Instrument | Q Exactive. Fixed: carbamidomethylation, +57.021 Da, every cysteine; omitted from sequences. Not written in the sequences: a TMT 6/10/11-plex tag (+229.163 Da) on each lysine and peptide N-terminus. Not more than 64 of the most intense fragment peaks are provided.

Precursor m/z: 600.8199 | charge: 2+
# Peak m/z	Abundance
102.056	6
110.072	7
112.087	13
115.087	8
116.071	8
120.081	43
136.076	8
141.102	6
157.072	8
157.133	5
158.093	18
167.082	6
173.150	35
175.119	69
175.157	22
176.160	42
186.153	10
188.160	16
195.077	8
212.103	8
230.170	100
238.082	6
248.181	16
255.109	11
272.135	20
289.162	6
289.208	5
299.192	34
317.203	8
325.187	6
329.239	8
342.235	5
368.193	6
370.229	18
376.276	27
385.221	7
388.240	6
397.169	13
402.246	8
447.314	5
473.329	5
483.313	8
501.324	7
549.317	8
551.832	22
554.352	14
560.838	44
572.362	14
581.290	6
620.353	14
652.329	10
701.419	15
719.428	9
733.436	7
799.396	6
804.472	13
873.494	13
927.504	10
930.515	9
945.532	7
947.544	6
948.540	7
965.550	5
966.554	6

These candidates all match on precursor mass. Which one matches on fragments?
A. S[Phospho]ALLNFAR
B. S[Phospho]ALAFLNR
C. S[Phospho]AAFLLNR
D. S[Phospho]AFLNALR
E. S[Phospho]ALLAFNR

Selected: B, S[Phospho]ALAFLNR. Counting the matched b and y ions gives 6 for A, 11 for B, 7 for C, 4 for D and 7 for E.

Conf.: 0.99
Marked peaks: 112.087: imm. R-NH3, 120.081: imm. F, 158.093: y_1-NH3+, 175.119: y_1+, 230.170: intact tag, 272.135: y_2-NH3+, 289.162: y_2+, 370.229: b_2-H3PO4+, 385.221: y_3-NH3+, 397.169: b_1+, 402.246: y_3+, 483.313: b_3-H3PO4+, 549.317: y_4+, 551.832: prec-H3PO4++, 554.352: b_4-H3PO4+, 581.290: b_3+, 620.353: y_5+, 652.329: b_4+, 701.419: b_5-H3PO4+, 733.436: y_6+, 799.396: b_5+, 804.472: y_7+